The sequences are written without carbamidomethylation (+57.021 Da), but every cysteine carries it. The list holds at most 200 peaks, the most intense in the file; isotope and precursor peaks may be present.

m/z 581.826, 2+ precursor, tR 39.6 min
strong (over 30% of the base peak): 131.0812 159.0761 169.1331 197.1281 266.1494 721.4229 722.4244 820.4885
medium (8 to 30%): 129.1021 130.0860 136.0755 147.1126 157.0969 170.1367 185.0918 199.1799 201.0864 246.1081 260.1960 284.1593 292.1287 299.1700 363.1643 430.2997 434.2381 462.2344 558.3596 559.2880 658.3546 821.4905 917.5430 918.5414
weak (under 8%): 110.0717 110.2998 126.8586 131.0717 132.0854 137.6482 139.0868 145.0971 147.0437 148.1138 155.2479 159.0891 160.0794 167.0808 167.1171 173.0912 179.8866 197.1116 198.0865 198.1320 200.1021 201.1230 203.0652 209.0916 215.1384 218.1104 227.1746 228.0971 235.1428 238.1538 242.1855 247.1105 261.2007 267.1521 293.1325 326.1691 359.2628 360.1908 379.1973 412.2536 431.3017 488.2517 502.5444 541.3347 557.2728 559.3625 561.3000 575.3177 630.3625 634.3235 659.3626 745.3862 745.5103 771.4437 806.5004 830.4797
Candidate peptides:
#1 SASPVYQAVIK [almost certain]
Mods: none; Elemental formula: C53H87N13O16; Intensity explained: 88%; Backbone bonds with an ion: 9 of 10; Protein match: LIM domain-binding protein 3 (LDB3, O75112); Position in protein: 241-251; Species: Homo sapiens; Observed mass: 1161.637 Da; Residues the ladder does not order: S1-A2
Peaks accounted for: y6 721.42; int(PV-CO) 169.13; a2 131.08; b2 159.08; int(SPV-H2O) 266.15; y6+i 722.42; int(PV) 197.13; y7 820.49; y1 147.11; y2 260.20; int(SP-CO) 157.10; int(VYQA) 462.23; y1-NH3 130.09; int(SP) 185.09; b3 246.11; y1-H2O 129.10; y4 430.30; y8 917.54; int(YQA) 363.16; int(YQ) 292.13; Y immonium 136.08; int(PVYQA) 559.29; y5 558.36; y7+i 821.49; int(SPV) 284.16; int(PVYQAV) 658.35; y8+i 918.54; int(QAV) 299.17; int(PV-CO)+i 170.14; y3 359.26; int(SPV-H2O)+i 267.15; int(QA) 200.10; int(PVYQAV)+i 659.36; y5-NH3 541.33; int(PVYQ) 488.25; b3-H2O 228.10; int(SP-H2O) 167.08; y2-H2O 242.19; int(PVY) 360.19; y4+i 431.30; b3+i 247.11; y5+i 559.36; int(QAVI) 412.25; y2+i 261.20; b2+i 160.08; int(YQ)+i 293.13; int(PV)+i 198.13; a3 218.11; y1+i 148.11; a2+i 132.09

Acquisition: The origin of the sample is Homo sapiens. Method used for fragmentation: HCD.